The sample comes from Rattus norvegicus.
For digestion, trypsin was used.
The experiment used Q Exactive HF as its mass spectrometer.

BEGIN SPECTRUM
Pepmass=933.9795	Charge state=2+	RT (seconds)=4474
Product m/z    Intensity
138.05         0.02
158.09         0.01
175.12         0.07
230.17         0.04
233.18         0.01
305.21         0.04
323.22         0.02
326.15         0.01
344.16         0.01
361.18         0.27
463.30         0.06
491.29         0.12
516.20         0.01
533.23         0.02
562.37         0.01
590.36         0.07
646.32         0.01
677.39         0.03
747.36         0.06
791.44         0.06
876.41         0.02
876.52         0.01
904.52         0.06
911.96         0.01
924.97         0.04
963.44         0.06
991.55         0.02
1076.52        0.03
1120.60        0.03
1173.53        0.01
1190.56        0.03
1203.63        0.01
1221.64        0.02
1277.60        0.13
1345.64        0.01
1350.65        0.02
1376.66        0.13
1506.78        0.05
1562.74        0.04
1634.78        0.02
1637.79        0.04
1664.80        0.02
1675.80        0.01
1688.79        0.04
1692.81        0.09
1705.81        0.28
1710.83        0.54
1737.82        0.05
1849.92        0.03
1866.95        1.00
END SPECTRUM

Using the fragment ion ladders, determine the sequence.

Precursor: m/z 933.9795; charge: 2+; neutral mass: 1865.944 Da.

Stepping through the y ions from the C-terminus, beginning from water plus a proton (19.018):
y1 175.12: +156.10 = R
y(n) 361.18: +186.06 = possibly W, or A + D, or E + G (order not shown)
y(n) 533.23: +172.05 = possibly D + G (order not shown)
y(n) 646.32: +113.09 = L/I
y(n) 747.36: +101.04 = T
y(n) 876.41: +129.05 = E
y(n) 963.44: +87.03 = S
y(n) 1076.52: +113.08 = L/I
y(n) 1190.56: +114.04 = N
y(n) 1277.60: +87.04 = S
y(n) 1376.66: +99.06 = V
Last y -> MH+ (whole peptide): 490.29 = W with the terminal +304.21

b ions, from the N-terminus, starting at a proton (1.007):
b1 491.29: +490.28 = W with the terminal +304.21
b2 590.36: +99.07 = V
b3 677.39: +87.03 = S
b4 791.44: +114.05 = N
b5 904.52: +113.08 = L/I
b6 991.55: +87.03 = S
b7 1120.60: +129.05 = E
b8 1221.64: +101.04 = T
b(n) 1506.78: +285.14 = possibly E + R, or V + W (order not shown)
Step from the last b ion to MH+ less water: 342.16 = possibly R + W (order not shown)

Together the steps give (+304.21)-WVSNLSETL[gap 172.05][gap 186.06]R, with each open stretch written as its mass. Mass does not tell L from I, so L stands for either.

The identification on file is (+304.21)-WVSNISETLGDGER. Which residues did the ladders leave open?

- GD: calculated 172.048, observed 172.05
- GE: calculated 186.064, observed 186.06
The whole peptide comes to 1865.944 Da, against 1865.944 measured.

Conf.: 99%
Peak labels: y(1) +R = 175.12; y(3) +GE = 361.18; y(5) +GD = 533.23; y(6) +L = 646.32; y(7) +T = 747.36; y(8) +E = 876.41; y(9) +S = 963.44; y(10) +I = 1076.52; y(11) +N = 1190.56; y(12) +S = 1277.60; y(13) +V = 1376.66; b(1) +(+304.21)-W = 491.29; b(2) +V = 590.36; b(3) +S = 677.39; b(4) +N = 791.44; b(5) +I = 904.52; b(6) +S = 991.55; b(7) +E = 1120.60; b(8) +T = 1221.64; b(11) +LGD = 1506.78; y(1)-NH3 = 158.09; y(3)-NH3 = 344.16; y(5)-NH3 = 516.20; y(11)-NH3 = 1173.53; b(8)-H2O = 1203.63; a(1) = 463.30; a(2) = 562.37; a(5) = 876.52; precursor-H2O++ = 924.97; precursor = 1866.95; intact tag = 305.21